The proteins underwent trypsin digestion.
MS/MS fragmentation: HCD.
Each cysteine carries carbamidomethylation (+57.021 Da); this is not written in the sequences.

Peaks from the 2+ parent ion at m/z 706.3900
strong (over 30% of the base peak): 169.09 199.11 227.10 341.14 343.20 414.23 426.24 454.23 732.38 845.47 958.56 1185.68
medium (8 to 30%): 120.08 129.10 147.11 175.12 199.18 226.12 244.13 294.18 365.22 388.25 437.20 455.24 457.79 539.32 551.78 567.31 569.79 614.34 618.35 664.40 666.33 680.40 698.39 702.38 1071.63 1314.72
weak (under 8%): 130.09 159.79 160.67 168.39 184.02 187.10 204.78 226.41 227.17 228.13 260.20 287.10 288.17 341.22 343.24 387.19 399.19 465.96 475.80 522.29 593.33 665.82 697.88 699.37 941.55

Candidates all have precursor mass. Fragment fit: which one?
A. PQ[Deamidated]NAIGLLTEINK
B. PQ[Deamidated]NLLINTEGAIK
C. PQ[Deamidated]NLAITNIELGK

Option B. Matched b and y ions stand at 7 for A, 16 for B and 9 for C.

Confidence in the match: 0.99
Fragment annotation: y1-H2O 129.10, y1-NH3 130.09, y1 147.11, a2 199.11, int(LL-CO) 199.18, b2 227.10, int(LL) 227.17, int(NL) 228.13, y2 260.20, b3 341.14, int(NLL) 341.22, y4 388.25, y8-H2O^2 414.23, a4 426.24, b4-NH3 437.20, b4 454.23, a5 539.32, b5 567.31, y11^2 593.33, y6 618.35, b6 680.40, p-NH3^2 697.88, y7 732.38, y8 845.47, y9 958.56, y10 1071.63, y11 1185.68, y12 1314.72